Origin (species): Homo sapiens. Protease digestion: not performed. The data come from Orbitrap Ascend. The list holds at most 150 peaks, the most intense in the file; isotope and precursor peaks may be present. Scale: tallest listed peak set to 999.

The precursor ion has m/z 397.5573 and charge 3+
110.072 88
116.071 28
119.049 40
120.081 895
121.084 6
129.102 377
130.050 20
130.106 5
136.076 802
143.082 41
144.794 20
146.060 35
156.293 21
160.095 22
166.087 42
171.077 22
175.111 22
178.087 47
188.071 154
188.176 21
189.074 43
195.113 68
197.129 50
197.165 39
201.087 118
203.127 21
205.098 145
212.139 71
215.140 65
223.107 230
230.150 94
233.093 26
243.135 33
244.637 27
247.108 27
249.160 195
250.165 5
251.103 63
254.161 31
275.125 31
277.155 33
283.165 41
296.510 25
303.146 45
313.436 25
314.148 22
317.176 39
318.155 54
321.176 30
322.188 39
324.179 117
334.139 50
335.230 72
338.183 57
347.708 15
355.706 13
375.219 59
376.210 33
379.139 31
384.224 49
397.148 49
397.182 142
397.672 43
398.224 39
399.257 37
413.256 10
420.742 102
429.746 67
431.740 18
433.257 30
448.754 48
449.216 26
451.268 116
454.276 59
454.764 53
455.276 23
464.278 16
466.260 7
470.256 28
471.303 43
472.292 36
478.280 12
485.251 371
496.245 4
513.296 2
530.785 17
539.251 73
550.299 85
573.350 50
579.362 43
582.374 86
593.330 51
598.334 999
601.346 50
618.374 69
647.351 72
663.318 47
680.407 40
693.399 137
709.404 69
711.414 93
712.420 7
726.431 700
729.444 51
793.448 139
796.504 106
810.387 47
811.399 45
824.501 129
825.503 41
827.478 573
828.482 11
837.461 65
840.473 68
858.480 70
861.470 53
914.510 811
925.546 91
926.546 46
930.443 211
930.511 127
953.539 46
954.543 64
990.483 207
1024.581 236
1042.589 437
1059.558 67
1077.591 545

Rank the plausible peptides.
IYSTKLYRF
ID confidence: 99%

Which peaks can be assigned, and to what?
120.081 -> immonium F | 121.084 -> immonium F 13C | 136.076 -> immonium Y | 166.087 -> y1 | 212.139 -> internal-TK-H2O | 223.107 -> internal-YS-CO | 230.150 -> internal-TK | 233.093 -> internal-YS-H2O | 249.160 -> a2 | 250.165 -> a2 13C | 251.103 -> internal-YS | 277.155 -> b2 | 322.188 -> y2 | 433.257 -> internal-LYR | 448.754 -> y7-H2O++ | 485.251 -> y3 | 513.296 -> b8++ | 593.330 -> b5 | 598.334 -> y4 | 709.404 -> y5-NH3 | 726.431 -> y5 | 827.478 -> y6 | 828.482 -> y6 13C | 914.510 -> y7 | 1059.558 -> y8-H2O

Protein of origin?
BTB/POZ domain-containing protein 10 (BTBD10, Q9BSF8), residues 337 to 345.

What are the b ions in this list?
b2, b5 and b8.

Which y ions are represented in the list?
y1, y2, y3, y4, y5, y6 and y7.